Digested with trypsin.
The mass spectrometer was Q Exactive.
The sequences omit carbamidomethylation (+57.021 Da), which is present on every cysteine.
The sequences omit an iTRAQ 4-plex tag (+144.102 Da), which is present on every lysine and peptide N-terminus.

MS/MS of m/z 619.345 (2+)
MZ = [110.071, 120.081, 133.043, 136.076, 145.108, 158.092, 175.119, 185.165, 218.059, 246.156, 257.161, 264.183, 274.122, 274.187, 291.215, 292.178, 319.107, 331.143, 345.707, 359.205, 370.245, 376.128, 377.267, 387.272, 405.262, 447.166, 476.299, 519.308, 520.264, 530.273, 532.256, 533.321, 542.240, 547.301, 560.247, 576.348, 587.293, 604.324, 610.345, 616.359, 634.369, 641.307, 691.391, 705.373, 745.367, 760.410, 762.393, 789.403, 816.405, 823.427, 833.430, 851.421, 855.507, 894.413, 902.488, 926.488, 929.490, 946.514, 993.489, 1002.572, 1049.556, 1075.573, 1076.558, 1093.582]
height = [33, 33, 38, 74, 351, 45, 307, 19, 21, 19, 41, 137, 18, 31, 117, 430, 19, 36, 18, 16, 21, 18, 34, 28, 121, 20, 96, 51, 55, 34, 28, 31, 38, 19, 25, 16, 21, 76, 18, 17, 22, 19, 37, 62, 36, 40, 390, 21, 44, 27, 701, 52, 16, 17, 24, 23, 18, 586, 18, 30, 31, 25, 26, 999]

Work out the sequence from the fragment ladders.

Charge 2+ and m/z 619.345 put the neutral mass of the precursor at 1236.675 Da.

Take water plus a proton (19.018) as the start and read the y series from the C-terminus:
y1 175.119: +156.101 = R
y2 274.187: +99.068 = V
y3 387.272: +113.085 = L/I
y4 547.301: +160.029 = C(+57.02)
y5 604.324: +57.023 = G
y6 705.373: +101.049 = T
y7 762.393: +57.020 = G
y8 833.430: +71.037 = A
y9 946.514: +113.084 = L/I
Last y ion to MH+: 291.17 = F with the terminal +144.10

b series, N-terminal end first, starting from the mass of a proton (1.007):
b1 292.178: +291.171 = F with the terminal +144.10
b2 405.262: +113.084 = L/I
b3 476.299: +71.037 = A
b4 533.321: +57.022 = G
b5 634.369: +101.048 = T
b6 691.391: +57.022 = G
b7 851.421: +160.030 = C(+57.02)
Last b ion to whole peptide (MH+, less water): 368.25 = a gap (residues unknown)

Answer: the peptide is FIAGTGCLVR, with calculated mass 1236.677 Da. Caveat: nothing in these steps tells L from I.

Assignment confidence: almost certain, 99%
Explained peaks:
y1: 175.12
y2: 274.19
y3: 387.27
y4: 547.30
y5: 604.32
y6: 705.37
y7: 762.39
y8: 833.43
y9: 946.51
b1: 292.18
b2: 405.26
b3: 476.30
b4: 533.32
b5: 634.37
b6: 691.39
b7: 851.42
y1-NH3: 158.09
y2-NH3: 257.16
y3-NH3: 370.25
y4-NH3: 530.27
y5-NH3: 587.29
y7-NH3: 745.37
y8-NH3: 816.41
y9-NH3: 929.49
b5-H2O: 616.36
a1: 264.18
a2: 377.27
a7: 823.43
precursor-H2O 2+: 610.35
internal GC: 218.06
internal CL: 274.12
internal TGC: 319.11
internal GCL: 331.14
internal GTGC: 376.13
imm. F: 120.08
imm. C(cam): 133.04
whole tag: 145.11